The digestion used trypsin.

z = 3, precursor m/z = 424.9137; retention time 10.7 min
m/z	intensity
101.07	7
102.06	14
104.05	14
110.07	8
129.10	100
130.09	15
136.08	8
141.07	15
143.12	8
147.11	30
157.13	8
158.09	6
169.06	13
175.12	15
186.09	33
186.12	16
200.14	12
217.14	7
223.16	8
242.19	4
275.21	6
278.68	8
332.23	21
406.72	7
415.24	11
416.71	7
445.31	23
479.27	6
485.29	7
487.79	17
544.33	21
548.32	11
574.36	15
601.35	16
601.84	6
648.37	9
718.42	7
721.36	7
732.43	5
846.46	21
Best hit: ANIKNGTELGKK
Reliability: 99%
Alternatives: nothing close
Modified residues: none
Calculated monoisotopic mass: 1271.7197 Da
Precursor error: -0.4 ppm
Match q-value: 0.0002
Neutral mass: 1271.719 Da
Residues whose order the peaks leave open: G6-T7
Fragment matches:
147.11	y1 +K
275.21	y2 +K
332.23	y3 +G
445.31	y4 +L
223.16	y4^2
574.36	y5 +E
732.43	y7 +GT
846.46	y8 +N
487.79	y9^2 +K
544.33	y10^2 +I
601.35	y11^2 +N
186.09	b2 +AN
129.10	y1-18
130.09	y1-17
278.68	y5-18^2
479.27	y9-17^2
169.06	b2-17
158.09	a2
186.12	internal GK
242.19	internal IK
102.06	imm(E)